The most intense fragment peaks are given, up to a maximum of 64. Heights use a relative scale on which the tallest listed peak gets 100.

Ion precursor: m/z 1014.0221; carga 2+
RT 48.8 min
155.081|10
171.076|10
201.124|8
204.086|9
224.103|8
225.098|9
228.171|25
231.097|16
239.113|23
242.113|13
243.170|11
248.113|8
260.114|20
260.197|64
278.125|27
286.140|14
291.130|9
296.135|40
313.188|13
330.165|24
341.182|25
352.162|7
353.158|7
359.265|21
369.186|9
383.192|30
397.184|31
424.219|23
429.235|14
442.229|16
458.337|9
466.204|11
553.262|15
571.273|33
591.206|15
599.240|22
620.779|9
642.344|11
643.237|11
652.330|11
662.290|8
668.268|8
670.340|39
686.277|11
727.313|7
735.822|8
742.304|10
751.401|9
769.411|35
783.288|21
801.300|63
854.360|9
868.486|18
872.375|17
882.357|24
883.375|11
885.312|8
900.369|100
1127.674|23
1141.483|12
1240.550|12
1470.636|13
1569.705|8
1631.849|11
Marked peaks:
y2 260.197
y3 359.265
y4 458.337
y11 1127.674
b3 296.135
b4 397.184
b6 599.240
b7 686.277
b8 801.300
b9 900.369
b12 1141.483
b13 1240.550
b13^2 620.779
b15 1470.636
b15^2 735.822
b16 1569.705
y2-17 243.170
b3-18 278.125
b5-18 466.204
b7-18 668.268
b8-18 783.288
b9-18 882.357
b14-18^2 662.290
a4 369.186
a9 872.375
int VT 201.124
int PSG-18 224.103
int SH 225.098
int VK 228.171
int TE 231.097
int HT 239.113
int PSG 242.113
int VTE 330.165
int VPSG 341.182
int VTEV 429.235
int PSGVT 442.229
int PSGVTE 571.273
Match: ASHTSDSDVPSGVTEVVVKL - 99%
Calculated monoisotopic mass: 2026.0219 Da | Precursor error: +3.8 ppm | Order taken from the database: A1-H3, S5-D6, P10-G12, T14-E15, K19-L20

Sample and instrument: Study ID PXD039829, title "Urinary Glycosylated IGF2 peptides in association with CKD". Sample origin: Homo sapiens. The sample: material: urine; method: CE-MS/MS, Orbitrap Velos, positive mode, HCD. Proteolytic digestion was not part of the sample preparation.